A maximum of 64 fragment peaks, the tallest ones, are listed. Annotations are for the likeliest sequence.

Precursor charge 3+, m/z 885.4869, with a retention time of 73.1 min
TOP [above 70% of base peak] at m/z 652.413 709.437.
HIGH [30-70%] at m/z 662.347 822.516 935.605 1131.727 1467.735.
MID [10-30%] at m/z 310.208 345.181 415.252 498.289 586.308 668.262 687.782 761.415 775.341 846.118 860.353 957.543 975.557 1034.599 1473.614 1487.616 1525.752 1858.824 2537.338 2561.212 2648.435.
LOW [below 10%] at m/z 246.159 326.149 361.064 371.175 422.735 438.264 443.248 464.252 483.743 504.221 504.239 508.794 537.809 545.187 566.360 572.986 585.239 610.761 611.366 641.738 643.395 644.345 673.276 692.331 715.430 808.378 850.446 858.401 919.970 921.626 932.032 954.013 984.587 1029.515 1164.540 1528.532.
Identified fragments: 652.413 is y6, 709.437 is y7, 822.516 is y8, 935.605 is y9, 1131.727 is y11, 566.360 is y11++, 662.347 is b7, 761.415 is b8, 975.557 is b10, 644.345 is b7-H2O, 957.543 is b10-H2O, 443.248 is int(TIVE)
Suggested sequence: FSSAVGLVTIVEC[Carbamidomethyl]C[Carbamidomethyl]PVLLGPPLLGR (confidence 90%)
Calculated monoisotopic mass: 2653.4336 Da
Share of listed intensity explained: 43%
Bonds covered: 8 of 24
From protein: Monocarboxylate transporter 1 (SLC16A1, P53985)
Species: Homo sapiens
Measured neutral mass: 2653.439 Da
Residues the ladder does not order: F1-L7, T9-I10, V11-C14, P15-V16, P20-R25

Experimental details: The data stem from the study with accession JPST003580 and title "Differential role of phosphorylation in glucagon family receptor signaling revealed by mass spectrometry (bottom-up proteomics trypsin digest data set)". The sample was sourced from Homo sapiens. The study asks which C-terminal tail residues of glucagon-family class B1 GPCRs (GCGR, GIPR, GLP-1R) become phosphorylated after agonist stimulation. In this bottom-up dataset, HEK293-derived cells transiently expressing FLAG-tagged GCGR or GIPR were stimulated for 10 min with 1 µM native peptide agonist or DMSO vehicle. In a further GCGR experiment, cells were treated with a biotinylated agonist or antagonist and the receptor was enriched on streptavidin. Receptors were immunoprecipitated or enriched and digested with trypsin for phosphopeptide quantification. Sample conditions: strain: FreeStyle 293-F; material: cells; treatment: vehicle (DMSO); time: 10 min. Digestion enzyme: trypsin.